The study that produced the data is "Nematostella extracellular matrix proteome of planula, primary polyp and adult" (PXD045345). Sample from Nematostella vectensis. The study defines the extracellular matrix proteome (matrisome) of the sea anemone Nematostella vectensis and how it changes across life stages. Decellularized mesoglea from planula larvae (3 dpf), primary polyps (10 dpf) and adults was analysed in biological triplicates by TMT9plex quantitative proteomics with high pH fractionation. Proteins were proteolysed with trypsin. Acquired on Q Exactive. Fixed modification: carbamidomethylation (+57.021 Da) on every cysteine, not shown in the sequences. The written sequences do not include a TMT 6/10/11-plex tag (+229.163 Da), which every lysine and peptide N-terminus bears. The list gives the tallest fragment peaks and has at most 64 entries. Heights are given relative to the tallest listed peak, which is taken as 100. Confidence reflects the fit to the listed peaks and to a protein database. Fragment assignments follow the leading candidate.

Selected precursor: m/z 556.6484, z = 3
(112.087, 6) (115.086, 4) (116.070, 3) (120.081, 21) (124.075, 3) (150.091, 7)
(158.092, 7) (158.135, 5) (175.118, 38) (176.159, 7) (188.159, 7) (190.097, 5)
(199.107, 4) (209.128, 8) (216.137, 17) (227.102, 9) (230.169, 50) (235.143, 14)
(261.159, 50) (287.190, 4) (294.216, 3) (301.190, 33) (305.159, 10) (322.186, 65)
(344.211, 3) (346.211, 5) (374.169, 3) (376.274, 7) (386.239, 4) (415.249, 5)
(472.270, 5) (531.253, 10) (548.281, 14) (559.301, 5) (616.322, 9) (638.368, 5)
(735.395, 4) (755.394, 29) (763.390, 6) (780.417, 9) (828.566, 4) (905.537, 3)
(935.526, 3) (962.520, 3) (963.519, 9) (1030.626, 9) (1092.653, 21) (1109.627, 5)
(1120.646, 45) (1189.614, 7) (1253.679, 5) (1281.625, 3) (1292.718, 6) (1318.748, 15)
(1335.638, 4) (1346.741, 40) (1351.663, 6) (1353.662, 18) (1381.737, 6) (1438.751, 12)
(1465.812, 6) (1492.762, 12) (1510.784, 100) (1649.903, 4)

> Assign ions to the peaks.
175.118: y1 +R; 322.186: y2 +F; 548.281: y4 +PE; 905.537: y5 +K; 1109.627: y7 +GF; 1253.679: y9 +GS; 1381.737: y11 +GA; 287.190: b1 +G; 344.211: b2 +G; 415.249: b3 +A; 472.270: b4 +G; 559.301: b5 +S; 616.322: b6 +G; 763.390: b7 +F; 1120.646: b8 +K; 1346.741: b10 +PE; 158.092: y1-NH3; 305.159: y2-NH3; 531.253: y4-NH3; 735.395: a7; 1092.653: a8; 1318.748: a10; 374.169: int. PEF; 112.087: imm. R-NH3; 120.081: imm. F; 230.169: intact tag

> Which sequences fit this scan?
- GGAGSGFKPEFR | secure

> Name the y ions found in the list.
y1, y2, y4, y5, y7, y9 and y11.